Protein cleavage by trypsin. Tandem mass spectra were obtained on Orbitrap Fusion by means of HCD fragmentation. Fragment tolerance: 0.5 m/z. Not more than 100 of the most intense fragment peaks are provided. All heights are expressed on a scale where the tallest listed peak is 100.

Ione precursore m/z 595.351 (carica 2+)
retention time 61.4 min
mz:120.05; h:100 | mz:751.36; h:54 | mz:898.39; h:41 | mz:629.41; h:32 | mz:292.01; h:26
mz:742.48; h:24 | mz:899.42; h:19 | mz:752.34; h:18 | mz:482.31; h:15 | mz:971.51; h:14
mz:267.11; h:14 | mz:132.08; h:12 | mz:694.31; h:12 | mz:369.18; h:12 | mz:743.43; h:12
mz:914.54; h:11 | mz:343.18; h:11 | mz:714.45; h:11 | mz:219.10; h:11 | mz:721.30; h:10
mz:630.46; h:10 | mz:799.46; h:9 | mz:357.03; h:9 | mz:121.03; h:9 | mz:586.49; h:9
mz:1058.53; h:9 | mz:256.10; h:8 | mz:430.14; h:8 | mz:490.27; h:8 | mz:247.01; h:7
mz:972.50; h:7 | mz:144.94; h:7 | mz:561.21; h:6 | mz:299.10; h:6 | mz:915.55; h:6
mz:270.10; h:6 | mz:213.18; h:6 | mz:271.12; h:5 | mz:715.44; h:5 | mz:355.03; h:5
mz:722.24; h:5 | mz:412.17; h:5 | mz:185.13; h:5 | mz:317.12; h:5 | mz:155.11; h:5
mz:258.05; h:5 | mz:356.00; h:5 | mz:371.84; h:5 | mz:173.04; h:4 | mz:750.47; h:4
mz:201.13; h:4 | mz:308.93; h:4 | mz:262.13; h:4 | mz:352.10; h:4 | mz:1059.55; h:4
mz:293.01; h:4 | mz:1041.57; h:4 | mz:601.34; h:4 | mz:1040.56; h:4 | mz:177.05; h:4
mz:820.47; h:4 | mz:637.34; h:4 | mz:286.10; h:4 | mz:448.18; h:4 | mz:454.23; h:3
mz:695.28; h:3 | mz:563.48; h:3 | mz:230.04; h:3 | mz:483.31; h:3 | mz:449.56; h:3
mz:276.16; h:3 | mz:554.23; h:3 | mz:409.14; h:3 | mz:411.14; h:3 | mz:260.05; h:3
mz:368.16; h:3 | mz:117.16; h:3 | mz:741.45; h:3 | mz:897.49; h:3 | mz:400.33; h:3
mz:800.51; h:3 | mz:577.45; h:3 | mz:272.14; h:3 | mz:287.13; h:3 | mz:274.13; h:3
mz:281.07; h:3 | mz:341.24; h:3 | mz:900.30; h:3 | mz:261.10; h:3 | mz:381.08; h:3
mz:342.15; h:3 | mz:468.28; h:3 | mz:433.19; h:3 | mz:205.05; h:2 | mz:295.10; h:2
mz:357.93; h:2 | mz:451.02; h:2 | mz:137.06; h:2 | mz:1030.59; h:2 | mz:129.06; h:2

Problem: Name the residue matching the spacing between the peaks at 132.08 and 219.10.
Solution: The match is serine (S): gap 87.02, residue mass 87.03.

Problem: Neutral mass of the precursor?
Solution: From (m/z − 1.00728) × 2 we get 1188.687 Da.

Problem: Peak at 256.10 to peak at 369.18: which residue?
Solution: The distance between the peaks is 113.08, which fits the residue mass of leucine or isoleucine (L/I), 113.08.

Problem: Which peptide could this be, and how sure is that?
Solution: RVILFIGDGSL
Reliability: 0.99
Other candidates: none in contention

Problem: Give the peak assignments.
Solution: F immonium 120.05, a1 129.06, y1 132.08, y2-H2O 201.13, y2 219.10, b2 256.10, y3 276.16, a3 341.24, b3 369.18, y5-H2O 430.14, y5 448.18, a4 454.23, b4 482.31, b4 13C 483.31, y6 561.21, precursor-H2O^2+ 586.49, b5 629.41, b5 13C 630.46, a6 714.45, b6 742.48, b6 13C 743.43, b7 799.46, b7 13C 800.51, b8-NH3 897.49, b8 914.54, b8 13C 915.55, b9 971.51, b9 13C 972.50, a10 1030.59, b10-H2O 1040.56, b10-NH3 1041.57, b10 1058.53, b10 13C 1059.55

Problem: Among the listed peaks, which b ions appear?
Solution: b2, b3, b4, b5, b6, b7, b8, b9 and b10.

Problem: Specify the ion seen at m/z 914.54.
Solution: The ion observed at m/z 914.54 is b8. It represents the first 8 residues (RVILFIGD), charge 1+.